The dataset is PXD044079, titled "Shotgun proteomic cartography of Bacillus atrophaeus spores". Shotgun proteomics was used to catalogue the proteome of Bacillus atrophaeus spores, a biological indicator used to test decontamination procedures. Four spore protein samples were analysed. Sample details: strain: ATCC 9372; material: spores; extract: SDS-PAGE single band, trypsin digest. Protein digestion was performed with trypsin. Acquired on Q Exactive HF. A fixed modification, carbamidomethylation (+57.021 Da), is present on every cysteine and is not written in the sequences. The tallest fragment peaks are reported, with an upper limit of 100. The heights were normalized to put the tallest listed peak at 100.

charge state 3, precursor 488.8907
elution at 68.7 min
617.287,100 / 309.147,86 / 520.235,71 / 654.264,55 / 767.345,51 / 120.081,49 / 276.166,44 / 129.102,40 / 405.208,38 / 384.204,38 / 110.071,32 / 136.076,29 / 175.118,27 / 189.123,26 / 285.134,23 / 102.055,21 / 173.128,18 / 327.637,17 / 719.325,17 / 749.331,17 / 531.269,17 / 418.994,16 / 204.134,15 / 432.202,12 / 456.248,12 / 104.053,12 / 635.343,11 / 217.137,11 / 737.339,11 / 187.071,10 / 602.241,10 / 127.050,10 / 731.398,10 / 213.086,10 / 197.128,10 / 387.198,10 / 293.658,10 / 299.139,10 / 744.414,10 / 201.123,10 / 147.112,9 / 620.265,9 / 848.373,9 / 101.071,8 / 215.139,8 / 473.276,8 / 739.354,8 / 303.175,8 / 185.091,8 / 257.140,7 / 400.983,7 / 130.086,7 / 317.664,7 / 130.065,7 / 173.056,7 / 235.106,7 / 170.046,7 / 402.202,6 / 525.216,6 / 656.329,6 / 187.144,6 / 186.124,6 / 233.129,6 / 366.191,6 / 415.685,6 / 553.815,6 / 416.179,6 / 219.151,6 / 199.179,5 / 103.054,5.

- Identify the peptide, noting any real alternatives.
  VFHFMGEPDETR
Estimated probability: 99%

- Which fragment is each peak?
  175.12 y1
276.17 y2
405.21 y3
520.24 y4
617.29 y5
309.15 y5++
384.20 b3
531.27 b4
719.33 b6
848.37 b7
387.20 y3-H2O
366.19 b3-H2O
415.69 b7-H2O++
219.15 a2
185.09 internal PD-CO
187.07 internal GE
213.09 internal PD
257.14 internal FH-CO
285.13 internal FH
432.20 internal FHF
102.06 imm(E)
104.05 imm(M)
110.07 imm(H)
120.08 imm(F)

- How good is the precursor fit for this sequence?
  The theoretical value, m/z 488.8907, yields a relative error of -0.1 ppm.

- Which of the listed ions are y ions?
  y1, y2, y3, y4 and y5.